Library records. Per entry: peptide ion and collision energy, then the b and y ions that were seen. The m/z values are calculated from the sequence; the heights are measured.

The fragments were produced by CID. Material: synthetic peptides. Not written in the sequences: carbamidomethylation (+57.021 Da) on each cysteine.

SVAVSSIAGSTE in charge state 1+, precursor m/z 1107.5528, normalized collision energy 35
960.4996(100%) b11
772.4199(47%) b9
715.3985(34%) b8
850.4153(30%) y9
751.3469(28%) y8
859.4520(27%) b10
921.4524(20%) y10
644.3614(18%) b7
664.3148(14%) y7
531.2773(10%) b6
464.1987(7%) y5
577.2828(7%) y6
444.2453(6%) b5
357.2133(1%) b4
1020.5208(1%) y11

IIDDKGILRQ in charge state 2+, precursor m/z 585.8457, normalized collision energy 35
472.7616(100%) y8²⁺
512.8111(74%) b9²⁺
944.5160(63%) y8
529.3456(60%) y4
714.4621(48%) y6
416.2616(37%) y3
415.2481(31%) y7²⁺
829.4890(31%) y7
227.1754(26%) b2
457.2293(26%) b4
342.2024(16%) b3
303.1775(13%) y2
755.4298(13%) b7
1024.6150(13%) b9
642.3457(7%) b6
868.5139(6%) b8
357.7347(4%) y6²⁺
1057.6000(3%) y9

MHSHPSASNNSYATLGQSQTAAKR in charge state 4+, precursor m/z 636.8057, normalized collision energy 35
616.3413(100%) y12²⁺
697.8730(83%) y13²⁺
741.3890(54%) y14²⁺
580.8228(43%) y11²⁺
684.6750(43%) y20³⁺
575.7383(32%) b11²⁺
805.0583(31%) y23³⁺
799.8544(29%) b15²⁺
798.4105(26%) y15²⁺
532.2224(25%) b10²⁺
624.2761(24%) b18³⁺
493.1976(23%) b4
473.7569(21%) y9²⁺
475.2009(21%) b9²⁺
934.4665(20%) y18²⁺
898.9479(19%) y17²⁺
623.3134(17%) y18³⁺
530.2989(15%) y10²⁺
599.6344(15%) y17³⁺
1026.5089(15%) y20²⁺
657.2700(14%) b12²⁺
692.7886(14%) b13²⁺
855.4319(14%) y16²⁺
759.3720(13%) y22³⁺
269.1067(12%) b2
546.3358(11%) y5
761.4265(11%) y7
743.3124(10%) b14²⁺
494.5951(8%) y14³⁺
748.3195(8%) b7
465.5844(7%) y13³⁺
730.3613(7%) y21³⁺
790.7012(7%) b23³⁺
935.9105(7%) b18²⁺
946.5065(7%) y9
339.1448(6%) b6²⁺
418.1794(6%) b8²⁺
533.5721(6%) b15³⁺
674.3944(6%) y6
445.2881(5%) y4
595.2654(5%) b17³⁺
949.3945(5%) b9
225.4697(4%) y6³⁺
316.1737(4%) y9³⁺
356.1387(4%) b3
374.2510(4%) y3
552.5792(4%) b16³⁺
570.6237(4%) y16³⁺
590.2504(4%) b5
889.4850(4%) y8
381.2169(2%) y7²⁺
462.1948(2%) b13³⁺
677.2824(2%) b6
724.3239(2%) b21³⁺
835.3516(2%) b8
892.3945(2%) b17²⁺
977.9825(2%) y19²⁺
1059.5906(2%) y10
247.1024(1%) b4²⁺
700.6448(1%) b20³⁺
828.3652(1%) b16²⁺

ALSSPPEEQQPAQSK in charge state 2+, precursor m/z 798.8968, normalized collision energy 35
619.8042(100%) y11²⁺
530.2933(22%) y5
663.3203(21%) y12²⁺
1238.6012(18%) y11
1067.5004(15%) b10
706.8362(11%) y13²⁺
1141.5483(7%) y10
786.4105(5%) y7
1363.6488(5%) b13
763.3783(4%) y14²⁺
658.3519(3%) y6
939.4418(3%) b9
571.2778(2%) y10²⁺
682.3406(2%) b7
915.4531(2%) y8
359.1925(1%) b4
553.2980(1%) b6
1235.5902(1%) b12
1412.6652(1%) y13
1450.6809(1%) b14

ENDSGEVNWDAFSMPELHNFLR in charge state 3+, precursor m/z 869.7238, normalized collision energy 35
938.9436(100%) y15²⁺
988.4778(86%) y16²⁺
1081.5099(48%) y18²⁺
788.8824(27%) y13²⁺
1125.0259(25%) y19²⁺
1182.5393(23%) y20²⁺
1052.9991(22%) y17²⁺
881.9221(18%) y14²⁺
513.2800(14%) y8²⁺
1025.5527(13%) y8
731.2842(11%) b7
578.8002(7%) y9²⁺
695.8505(7%) y11²⁺
622.3162(6%) y10²⁺
686.3733(4%) y5
549.3143(2%) y4
632.2158(2%) b6
799.4573(2%) y6
1156.5931(2%) y9
1243.6252(2%) y10

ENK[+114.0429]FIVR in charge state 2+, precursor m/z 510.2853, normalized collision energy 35
534.3398(100%) y4
274.1874(96%) y2
387.2714(87%) y3
175.1190(66%) y1
388.7425(47%) y5²⁺
776.4777(41%) y5
445.7640(38%) y6²⁺
486.2307(29%) b3
845.4516(24%) b6
746.3832(13%) b5
244.0928(8%) b2
423.2294(7%) b6²⁺
633.2991(5%) b4
317.1532(2%) b4²⁺
890.5207(1%) y6

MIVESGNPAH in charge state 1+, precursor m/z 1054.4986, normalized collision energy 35
899.4291(100%) b9
582.2631(80%) y6
810.3741(76%) y8
731.3392(44%) b7
711.3057(42%) y7
324.1666(40%) y3
495.2310(20%) y5
828.3920(20%) b8
438.2096(12%) y4
473.2428(10%) b4
560.2748(7%) b5
617.2963(5%) b6
923.4581(5%) y9
344.2002(2%) b3

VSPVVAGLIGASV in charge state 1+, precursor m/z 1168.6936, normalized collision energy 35
964.5826(100%) b11
836.5240(69%) b9
1051.6146(44%) b12
723.4399(28%) b8
893.5455(22%) b10
982.5931(19%) y11
687.4036(6%) y8
786.4720(5%) y9
616.3665(4%) y7
610.3559(3%) b7
553.3344(2%) b6

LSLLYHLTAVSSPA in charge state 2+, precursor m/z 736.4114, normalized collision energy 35
1111.6510(100%) b10
1285.7151(38%) b12
1198.6830(34%) b11
727.4138(29%) b6
1012.5826(23%) b9
361.1718(22%) y4
941.5455(19%) b8
691.8876(18%) b13²⁺
643.3611(17%) b12²⁺
460.2402(13%) y5
274.1397(12%) y3
531.2773(8%) y6
679.8694(8%) y13²⁺
590.3548(6%) b5
632.3250(6%) y7
636.3533(5%) y12²⁺
840.4978(5%) b7
556.3292(4%) b10²⁺
579.8113(4%) y11²⁺
599.8452(4%) b11²⁺
1045.5312(4%) y10
471.2764(3%) b8²⁺
882.4680(3%) y9
314.2074(2%) b3
427.2915(2%) b4
523.2693(2%) y10²⁺
745.4091(2%) y8
1158.6154(2%) y11
420.7525(1%) b7²⁺

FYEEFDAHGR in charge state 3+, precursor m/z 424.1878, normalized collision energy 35
480.7121(100%) y8²⁺
562.2438(27%) y9²⁺
311.1390(23%) b2
351.6695(9%) y6²⁺
548.7222(9%) b9²⁺
440.1816(6%) b3
232.1404(4%) y2
369.1993(4%) y3
702.3318(4%) y6
555.2634(3%) y5
831.3196(3%) b6
185.1033(2%) y3²⁺
278.1353(1%) y5²⁺
569.2242(1%) b4

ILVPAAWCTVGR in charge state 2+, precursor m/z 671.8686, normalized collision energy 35
509.2504(100%) y9²⁺
1017.4935(64%) y9
558.7845(32%) y10²⁺
227.1754(10%) b2
326.2438(9%) b3
778.3665(7%) y6
1116.5619(6%) y10
565.3708(4%) b6
849.4036(4%) y7
592.2872(3%) y5
615.3266(3%) y11²⁺
432.2565(2%) y4
751.4501(2%) b7
911.4808(2%) b8
1111.5969(2%) b10
920.4407(1%) y8

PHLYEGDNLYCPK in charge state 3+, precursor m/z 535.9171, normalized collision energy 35
567.2595(100%) y4
520.2458(85%) b9²⁺
511.2664(29%) b4
463.7038(21%) b8²⁺
404.1962(18%) y3
926.4003(16%) b8
680.3436(11%) y5
406.6823(8%) b7²⁺
455.2104(8%) y7²⁺
397.6969(7%) y6²⁺
601.7775(7%) b10²⁺
681.7928(7%) b11²⁺
812.3574(7%) b7
697.3304(6%) b6
244.1656(5%) y2
483.7211(5%) y8²⁺
640.3090(4%) b5
284.1334(3%) y4²⁺
340.6754(3%) y5²⁺
794.3865(3%) y6
909.4135(3%) y7
235.1190(2%) b2
320.6581(2%) b5²⁺
348.2030(2%) b3
629.7740(2%) y10²⁺
686.3161(2%) y11²⁺
730.3192(2%) b12²⁺
1039.4844(2%) b9

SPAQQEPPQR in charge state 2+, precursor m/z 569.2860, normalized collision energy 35
497.2831(100%) y4
641.2889(25%) b6
477.2436(17%) y8²⁺
754.3842(17%) y6
512.2463(16%) b5
626.3256(15%) y5
400.2303(14%) y3
525.7700(14%) y9²⁺
384.1878(13%) b4
441.7250(11%) y7²⁺
738.3417(6%) b7
882.4428(5%) y7
963.4531(5%) b9
175.1190(4%) y1
256.1292(4%) b3
185.0921(3%) b2
953.4799(3%) y8
835.3945(1%) b8

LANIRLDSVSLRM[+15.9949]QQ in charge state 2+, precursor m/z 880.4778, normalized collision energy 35
796.4676(100%) b7
964.4880(55%) y8
807.4432(18%) b14²⁺
669.8962(9%) b12²⁺